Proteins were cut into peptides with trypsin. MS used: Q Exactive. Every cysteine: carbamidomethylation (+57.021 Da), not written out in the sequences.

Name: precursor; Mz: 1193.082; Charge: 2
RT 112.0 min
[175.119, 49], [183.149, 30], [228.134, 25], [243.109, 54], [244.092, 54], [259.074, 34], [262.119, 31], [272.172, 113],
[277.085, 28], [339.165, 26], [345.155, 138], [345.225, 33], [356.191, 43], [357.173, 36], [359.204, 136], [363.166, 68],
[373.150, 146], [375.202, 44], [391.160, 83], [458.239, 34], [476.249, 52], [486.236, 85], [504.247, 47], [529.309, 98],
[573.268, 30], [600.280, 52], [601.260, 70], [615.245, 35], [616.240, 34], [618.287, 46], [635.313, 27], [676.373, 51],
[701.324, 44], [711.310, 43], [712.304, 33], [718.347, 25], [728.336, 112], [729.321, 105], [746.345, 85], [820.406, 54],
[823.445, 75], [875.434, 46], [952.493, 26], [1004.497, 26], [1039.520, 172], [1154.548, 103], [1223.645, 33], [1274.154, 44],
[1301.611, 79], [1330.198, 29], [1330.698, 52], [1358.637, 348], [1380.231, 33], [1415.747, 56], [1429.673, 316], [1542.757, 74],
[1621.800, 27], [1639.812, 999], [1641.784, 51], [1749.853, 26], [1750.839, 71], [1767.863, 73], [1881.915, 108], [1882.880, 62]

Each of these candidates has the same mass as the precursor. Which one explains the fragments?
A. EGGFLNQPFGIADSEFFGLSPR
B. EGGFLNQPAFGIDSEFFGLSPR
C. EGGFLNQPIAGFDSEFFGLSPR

Answer: C
Matching b and y ions: 19 for A, 19 for B and 22 for C.

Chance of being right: 99%
Fragment assignments:
y1 175.119
internal-LN 228.134
internal-NQ 243.109
b3 244.092
internal-GGF 262.119
y2 272.172
internal-LNQ 356.191
y3 359.204
a4 363.166
b4-H2O 373.150
internal-FLN 375.202
b4 391.160
a5 476.249
b5-H2O 486.236
b5 504.247
y5 529.309
b6-H2O 600.280
b6-NH3 601.260
b6 618.287
y6 676.373
a7 718.347
b7-H2O 728.336
b7-NH3 729.321
b7 746.345
y15++ 820.406
y7 823.445
y16-H2O++ 875.434
y8 952.493
y9 1039.520
y10 1154.548
y11 1301.611
y12 1358.637
y13 1429.673
y14 1542.757
y15-H2O 1621.800
y15 1639.812
y16-H2O 1749.853
y16-NH3 1750.839
y16 1767.863
y17 1881.915